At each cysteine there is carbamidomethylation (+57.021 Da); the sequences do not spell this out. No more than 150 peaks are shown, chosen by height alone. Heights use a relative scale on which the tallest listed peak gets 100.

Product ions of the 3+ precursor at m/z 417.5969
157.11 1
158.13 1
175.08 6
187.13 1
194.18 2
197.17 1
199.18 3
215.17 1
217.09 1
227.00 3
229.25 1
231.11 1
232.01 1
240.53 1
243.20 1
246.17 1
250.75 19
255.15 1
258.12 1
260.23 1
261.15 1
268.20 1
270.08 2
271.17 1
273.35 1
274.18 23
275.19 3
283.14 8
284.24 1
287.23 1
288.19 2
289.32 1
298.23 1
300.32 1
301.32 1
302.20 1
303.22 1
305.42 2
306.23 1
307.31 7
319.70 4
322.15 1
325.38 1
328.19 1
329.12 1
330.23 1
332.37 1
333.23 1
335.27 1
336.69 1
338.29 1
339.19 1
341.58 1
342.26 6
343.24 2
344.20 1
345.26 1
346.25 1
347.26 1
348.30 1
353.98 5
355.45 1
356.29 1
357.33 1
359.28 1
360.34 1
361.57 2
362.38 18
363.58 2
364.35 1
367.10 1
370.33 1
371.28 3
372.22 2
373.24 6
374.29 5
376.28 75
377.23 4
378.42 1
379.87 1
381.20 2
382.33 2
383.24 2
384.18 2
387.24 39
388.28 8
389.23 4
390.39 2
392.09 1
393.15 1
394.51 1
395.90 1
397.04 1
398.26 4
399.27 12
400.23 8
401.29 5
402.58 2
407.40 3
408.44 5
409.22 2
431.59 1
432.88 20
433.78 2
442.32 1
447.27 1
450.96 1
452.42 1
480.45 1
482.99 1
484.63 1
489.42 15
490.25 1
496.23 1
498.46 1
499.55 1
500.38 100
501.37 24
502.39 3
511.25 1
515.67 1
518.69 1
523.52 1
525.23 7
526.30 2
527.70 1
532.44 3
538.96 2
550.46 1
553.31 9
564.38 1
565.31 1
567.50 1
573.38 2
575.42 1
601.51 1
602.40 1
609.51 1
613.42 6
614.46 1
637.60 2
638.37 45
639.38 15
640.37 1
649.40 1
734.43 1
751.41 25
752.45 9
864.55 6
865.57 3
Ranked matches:
* VPAEQLILLVR, probability 99%
Modified residues: none | Elemental formula: C58H103N15O15 | Monoisotopic mass: 1249.7758 Da | Explained intensity: 67% | Observed mass: 1249.769 Da | Order not shown by the fragments: V1-Q5
Fragment ions: y4 = 500.38; b7²⁺ = 376.28; b6 = 638.37; y3 = 387.24; b7 = 751.41; y4 iso1 = 501.37; y2 = 274.18; b8²⁺ = 432.88; y4²⁺ = 250.75; b9²⁺ = 489.42; b6 iso1 = 639.38; b7 iso1 = 752.45; y3 iso1 = 388.28; b5 = 525.23; y5²⁺ = 307.31; b8 = 864.55; y1 = 175.08; y5 = 613.42; b6²⁺ = 319.70; b8 iso1 = 865.57; b5 iso1 = 526.30; y3²⁺ = 194.18; y5 iso1 = 614.46

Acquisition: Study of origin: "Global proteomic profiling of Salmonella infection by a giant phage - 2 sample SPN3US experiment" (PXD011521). Enzyme used for proteolysis: trypsin. Acquisition instrument: LTQ Orbitrap Velos. Expect fragment mass errors of up to 0.5 m/z.